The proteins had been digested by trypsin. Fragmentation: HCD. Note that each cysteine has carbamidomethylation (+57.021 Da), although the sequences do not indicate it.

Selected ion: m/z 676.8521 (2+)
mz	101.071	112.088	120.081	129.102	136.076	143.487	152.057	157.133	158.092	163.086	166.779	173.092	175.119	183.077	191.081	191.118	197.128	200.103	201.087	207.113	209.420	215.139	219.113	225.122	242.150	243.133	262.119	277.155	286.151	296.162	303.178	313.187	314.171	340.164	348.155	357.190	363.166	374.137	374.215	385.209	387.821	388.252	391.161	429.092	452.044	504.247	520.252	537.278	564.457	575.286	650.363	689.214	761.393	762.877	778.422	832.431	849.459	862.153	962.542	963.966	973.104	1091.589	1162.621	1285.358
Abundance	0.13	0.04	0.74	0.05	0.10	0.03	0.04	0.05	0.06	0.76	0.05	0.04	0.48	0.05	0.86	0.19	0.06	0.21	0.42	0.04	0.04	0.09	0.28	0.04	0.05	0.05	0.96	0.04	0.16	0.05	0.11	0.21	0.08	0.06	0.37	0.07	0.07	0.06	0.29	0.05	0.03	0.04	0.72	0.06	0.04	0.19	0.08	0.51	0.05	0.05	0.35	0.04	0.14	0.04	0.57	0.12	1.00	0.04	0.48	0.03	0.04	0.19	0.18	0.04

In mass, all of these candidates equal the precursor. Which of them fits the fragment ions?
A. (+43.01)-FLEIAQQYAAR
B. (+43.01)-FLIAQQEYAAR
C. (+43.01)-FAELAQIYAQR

Option C: (+43.01)-FAELAQIYAQR. Count the b and y ions that match: 3 for A, 3 for B and 15 for C.

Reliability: 99%
Labelled peaks:
mz,ion
849.459,y7
262.119,b2
191.081,b1
163.086,a1
120.081,immonium F
391.161,b3
778.422,y6
537.278,y4
175.119,y1
962.542,y8
201.087,internal AE
650.363,y5
374.215,y3
313.187,internal LAQ
200.103,internal AQ
504.247,b4
1091.589,y9
1162.621,y10
286.151,y2-NH3
761.393,y6-NH3
101.071,immonium Q
832.431,y7-NH3
303.178,y2
136.076,immonium Y
215.139,internal EL-CO
520.252,y4-NH3
314.171,internal AEL
363.166,a3
357.190,y3-NH3
158.092,y1-NH3
183.077,internal AE-H2O
243.133,internal EL
296.162,internal AEL-H2O
575.286,b5
242.150,internal QI
385.209,internal AELA
173.092,internal AE-CO
112.088,immonium R-NH3
277.155,internal IY
225.122,internal EL-H2O